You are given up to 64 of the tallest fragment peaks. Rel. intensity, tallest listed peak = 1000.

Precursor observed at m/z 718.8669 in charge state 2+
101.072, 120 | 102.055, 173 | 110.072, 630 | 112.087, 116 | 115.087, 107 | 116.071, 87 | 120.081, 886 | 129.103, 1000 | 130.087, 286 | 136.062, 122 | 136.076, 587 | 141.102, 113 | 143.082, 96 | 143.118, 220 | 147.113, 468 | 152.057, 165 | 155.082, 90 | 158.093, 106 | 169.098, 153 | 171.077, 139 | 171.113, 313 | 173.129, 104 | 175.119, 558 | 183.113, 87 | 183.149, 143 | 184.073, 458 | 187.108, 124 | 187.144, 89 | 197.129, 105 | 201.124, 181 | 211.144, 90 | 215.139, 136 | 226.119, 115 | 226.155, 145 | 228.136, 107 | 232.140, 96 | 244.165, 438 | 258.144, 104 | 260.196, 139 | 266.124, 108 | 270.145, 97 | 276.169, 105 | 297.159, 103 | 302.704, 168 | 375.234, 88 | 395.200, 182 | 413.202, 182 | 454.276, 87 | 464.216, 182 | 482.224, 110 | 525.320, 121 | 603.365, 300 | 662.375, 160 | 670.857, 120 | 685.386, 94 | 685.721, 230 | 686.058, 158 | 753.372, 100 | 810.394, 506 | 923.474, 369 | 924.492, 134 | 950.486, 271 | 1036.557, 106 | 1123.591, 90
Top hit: (pyro)-QSLTSFQHAGHLK (very strong, 99%)
Elemental formula: C64H97N19O19 | Calculated monoisotopic mass: 1435.7208 Da | Error: -1.1 ppm | Bonds covered: 6 of 12 | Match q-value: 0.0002 | From protein: NADP-specific glutamate dehydrogenase (gdh, P00369) | Protein positions: 279-291 | Species: Neurospora crassa | Measured neutral mass: 1435.719 Da
Labelled peaks:
| m/z | ion |
|---|---|
| 101.072 | immonium Q |
| 110.072 | immonium H |
| 120.081 | immonium F |
| 129.103 | y1-H2O |
| 130.087 | y1-NH3 |
| 147.113 | y1 |
| 171.077 | a2 |
| 260.196 | y2 |
| 266.124 | internal HAG |
| 413.202 | b4 |
| 454.276 | y4 |
| 464.216 | internal TSFQ |
| 482.224 | b5-H2O |
| 525.320 | y5 |
| 662.375 | y6 |

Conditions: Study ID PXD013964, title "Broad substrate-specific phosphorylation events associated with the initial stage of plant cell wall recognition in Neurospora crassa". Sampled organism(s): Neurospora crassa. The sample: strain: FGSC 2489; genotype: wild type; medium: Vogel's salts, pre-grown on 2% sucrose; treatment: glucomannodextrins; dose: 2 mM; time: 2 minute; extract: IMAC phosphopeptide enrichment. Proteolysis was carried out with trypsin. Spectra were acquired on Q Exactive.